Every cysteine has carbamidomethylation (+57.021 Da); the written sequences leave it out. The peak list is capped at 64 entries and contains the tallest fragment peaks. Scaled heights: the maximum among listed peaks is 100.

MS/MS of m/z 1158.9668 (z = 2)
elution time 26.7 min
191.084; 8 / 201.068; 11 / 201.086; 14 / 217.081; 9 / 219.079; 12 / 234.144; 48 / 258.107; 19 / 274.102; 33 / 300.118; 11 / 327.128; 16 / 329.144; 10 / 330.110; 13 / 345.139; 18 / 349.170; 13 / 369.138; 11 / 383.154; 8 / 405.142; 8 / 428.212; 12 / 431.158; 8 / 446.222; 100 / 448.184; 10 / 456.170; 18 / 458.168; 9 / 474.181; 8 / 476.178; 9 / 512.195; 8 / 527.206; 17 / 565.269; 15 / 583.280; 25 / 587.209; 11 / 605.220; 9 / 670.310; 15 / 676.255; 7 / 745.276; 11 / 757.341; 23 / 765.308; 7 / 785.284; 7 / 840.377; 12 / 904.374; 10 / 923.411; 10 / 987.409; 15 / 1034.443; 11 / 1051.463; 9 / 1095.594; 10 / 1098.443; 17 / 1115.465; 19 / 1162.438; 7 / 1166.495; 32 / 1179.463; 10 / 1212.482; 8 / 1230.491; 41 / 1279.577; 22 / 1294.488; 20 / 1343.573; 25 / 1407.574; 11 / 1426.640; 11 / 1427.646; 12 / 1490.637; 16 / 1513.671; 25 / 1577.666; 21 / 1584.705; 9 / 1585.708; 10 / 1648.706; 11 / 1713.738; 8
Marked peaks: y2 = 234.144, y3 = 349.170, y4 = 446.222, y5 = 583.280, y6 = 670.310, y7 = 757.341, y8 = 904.374, y10 = 1179.463, y11 = 1294.488, y12 = 1407.574, b2 = 219.079, b4 = 405.142, b5 = 476.178, b6 = 605.220, b7 = 676.255, y4-H2O = 428.212, y5-H2O = 565.269, y8-CH4SO = 840.377, y9-CH4SO = 987.409, y10-CH4SO = 1115.465, y10-NH3 = 1162.438, y11-CH4SO = 1230.491, y12-CH4SO = 1343.573, y15-CH4SO = 1648.706, b2-H2O = 201.068, b3-H2O = 330.110, b5-H2O = 458.168, b6-H2O = 587.209, b8-H2O = 745.276, a2 = 191.084, a5 = 448.184, int(AE) = 201.086, int(SE) = 217.081, int(EGA) = 258.107, int(SEG) = 274.102, int(PDS) = 300.118, int(GAEA) = 329.144, int(SEGA) = 345.139
Peptide call: MSEGAEASFIDQM[+15.9949]M[+15.9949]SSHPDSK (0.99)
Chemical formula: C93H145N25O38S3; Theoretical neutral mass: 2315.9344 Da; Error: -6.6 ppm; Matched intensity: 66%; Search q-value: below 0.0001; Protein: Peptidase subfamily M48-like protein (Fjoh_0225, A5FNF7); Protein's organism: Flavobacterium johnsoniae; Neutral mass: 2315.919 Da

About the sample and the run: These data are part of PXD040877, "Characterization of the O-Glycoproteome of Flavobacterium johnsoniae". The sample under study is from Flavobacterium johnsoniae UW101. Sample details: strain: UW101; material: soluble fraction; extract: SDS-PAGE gel bands, trypsin digest. The protease used was trypsin. Measured on Orbitrap Fusion Lumos.